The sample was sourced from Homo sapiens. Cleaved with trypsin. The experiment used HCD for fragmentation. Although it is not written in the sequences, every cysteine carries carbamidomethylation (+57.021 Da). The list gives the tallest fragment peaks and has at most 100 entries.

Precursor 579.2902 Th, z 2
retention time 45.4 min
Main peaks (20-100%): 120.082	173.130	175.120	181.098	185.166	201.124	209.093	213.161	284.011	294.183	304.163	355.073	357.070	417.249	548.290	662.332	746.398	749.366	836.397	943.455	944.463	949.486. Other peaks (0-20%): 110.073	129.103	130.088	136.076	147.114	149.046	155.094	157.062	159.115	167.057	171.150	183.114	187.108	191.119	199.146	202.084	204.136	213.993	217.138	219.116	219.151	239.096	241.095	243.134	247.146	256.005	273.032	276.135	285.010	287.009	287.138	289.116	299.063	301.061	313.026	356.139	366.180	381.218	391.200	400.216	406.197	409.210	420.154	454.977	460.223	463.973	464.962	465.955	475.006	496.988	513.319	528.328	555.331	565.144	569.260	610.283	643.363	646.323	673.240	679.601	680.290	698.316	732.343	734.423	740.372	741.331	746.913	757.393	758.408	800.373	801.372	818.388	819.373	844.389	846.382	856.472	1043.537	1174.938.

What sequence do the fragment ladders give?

A precursor at m/z 579.2902 with charge 2+ means a neutral mass of 1156.566 Da.

y ions, from the C-terminus, starting at water plus a proton (19.018):
y1 175.120: +156.102 = R
y2 304.163: +129.043 = E
y3 417.249: +113.086 = L/I
y4 548.290: +131.041 = M
y5 662.332: +114.042 = N
y6 749.366: +87.034 = S
y7 836.397: +87.031 = S
y8 949.486: +113.089 = L/I
Difference between MH+ and the last y ion: 208.09 = a gap (could be A + H, in either order)

Start at 1.007 (a proton) and follow the b series from the N-terminus:
b2 209.093: +208.086 = a gap (could be A + H, in either order)
b4 409.210: +200.117 = a gap (could be L/I + S, or T + V, in either order)
b6 610.283: +201.073 = a gap (could be N + S, in either order)
b7 741.331: +131.048 = M
What is left from the last b ion to MH+ less water: 398.23 = an unassigned stretch

What the steps support is <gap 208.086>LSSNMLER; they leave the rest open. Mass does not tell L from I, so L stands for either.

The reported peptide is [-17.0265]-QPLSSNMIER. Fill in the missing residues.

208.086 Da is [-17.0265]-QP, whose residues add up to 208.085.
Total: 1156.555 Da calculated, 1156.566 Da from the precursor.

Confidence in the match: very high, 99%
Fragment assignments: 175.120 = y1 +R, 304.163 = y2 +E, 417.249 = y3 +I, 548.290 = y4 +M, 662.332 = y5 +N, 749.366 = y6 +S, 836.397 = y7 +S, 949.486 = y8 +L, 209.093 = b2 +[-17.0265]-QP, 409.210 = b4 +LS, 610.283 = b6 +SN, 741.331 = b7 +M, 287.138 = y2-NH3, 400.216 = y3-NH3, 732.343 = y6-NH3, 366.180 = y6-H2O++, 818.388 = y7-H2O, 819.373 = y7-NH3, 391.200 = b4-H2O, 181.098 = a2, 294.183 = a3, 381.218 = a4, 173.130 = internal LS-CO, 183.114 = internal LS-H2O, 201.124 = internal LS, 202.084 = internal SN, 243.134 = internal IE, 289.116 = internal SSN, 420.154 = internal SSNM